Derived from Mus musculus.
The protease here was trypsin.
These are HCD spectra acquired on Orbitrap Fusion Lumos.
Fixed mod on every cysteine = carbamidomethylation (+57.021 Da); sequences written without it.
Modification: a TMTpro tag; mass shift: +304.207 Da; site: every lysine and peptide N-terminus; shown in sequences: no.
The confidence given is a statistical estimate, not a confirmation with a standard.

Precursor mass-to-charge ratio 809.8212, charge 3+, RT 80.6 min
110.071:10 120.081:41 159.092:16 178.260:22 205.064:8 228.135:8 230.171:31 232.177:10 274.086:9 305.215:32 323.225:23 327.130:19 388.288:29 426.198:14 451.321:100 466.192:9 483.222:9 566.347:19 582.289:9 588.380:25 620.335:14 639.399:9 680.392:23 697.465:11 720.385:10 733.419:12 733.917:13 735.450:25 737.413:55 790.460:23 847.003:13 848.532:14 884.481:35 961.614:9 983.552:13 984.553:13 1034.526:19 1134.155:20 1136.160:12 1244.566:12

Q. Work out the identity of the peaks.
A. 451.321 y1 +K, 588.380 y2 +H, 735.450 y3 +F, 848.532 y4 +I, 961.614 y5 +L, 697.465 y6^2 +K, 620.335 b3 +NNS, 733.419 b4 +L, 1034.526 b6 +WD, 733.917 b7^2 +K, 790.460 b8^2 +L, 847.003 b9^2 +I, 110.071 Imm-H, 120.081 Imm-F, 159.092 Imm-W, 305.215 whole tag

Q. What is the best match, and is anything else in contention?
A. NNSLWDKLIFHK - high, 99%